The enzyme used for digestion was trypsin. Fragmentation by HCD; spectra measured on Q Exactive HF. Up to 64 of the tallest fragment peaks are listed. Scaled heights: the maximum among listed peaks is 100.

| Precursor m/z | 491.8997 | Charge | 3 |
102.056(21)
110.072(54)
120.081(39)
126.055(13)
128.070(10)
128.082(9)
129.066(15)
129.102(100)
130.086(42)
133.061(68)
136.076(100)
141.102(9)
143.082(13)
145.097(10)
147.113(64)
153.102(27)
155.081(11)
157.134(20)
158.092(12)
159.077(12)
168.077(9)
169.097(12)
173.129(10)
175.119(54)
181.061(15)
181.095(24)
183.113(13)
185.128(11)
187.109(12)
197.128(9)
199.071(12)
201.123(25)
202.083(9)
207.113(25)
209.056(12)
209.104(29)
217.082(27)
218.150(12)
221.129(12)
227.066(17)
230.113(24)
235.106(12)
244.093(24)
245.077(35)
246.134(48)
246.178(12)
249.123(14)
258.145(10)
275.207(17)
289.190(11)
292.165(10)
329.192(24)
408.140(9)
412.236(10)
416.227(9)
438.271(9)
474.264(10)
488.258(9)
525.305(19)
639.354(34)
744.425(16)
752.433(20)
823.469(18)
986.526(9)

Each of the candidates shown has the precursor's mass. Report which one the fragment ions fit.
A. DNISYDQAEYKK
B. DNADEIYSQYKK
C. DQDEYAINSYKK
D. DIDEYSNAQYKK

Pick C, DQDEYAINSYKK. Matched b and y ions stand at 3 for A, 3 for B, 10 for C and 3 for D.

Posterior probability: 0.99
What each peak is:
- y1, 147.113
- y2, 275.207
- y3, 438.271
- y4, 525.305
- y5, 639.354
- y6, 752.433
- y7, 823.469
- y7++, 412.236
- y8, 986.526
- b2, 244.093
- y1-H2O, 129.102
- y1-NH3, 130.086
- b2-NH3, 227.066
- int. DEY, 408.140
- immonium E, 102.056
- immonium Y, 136.076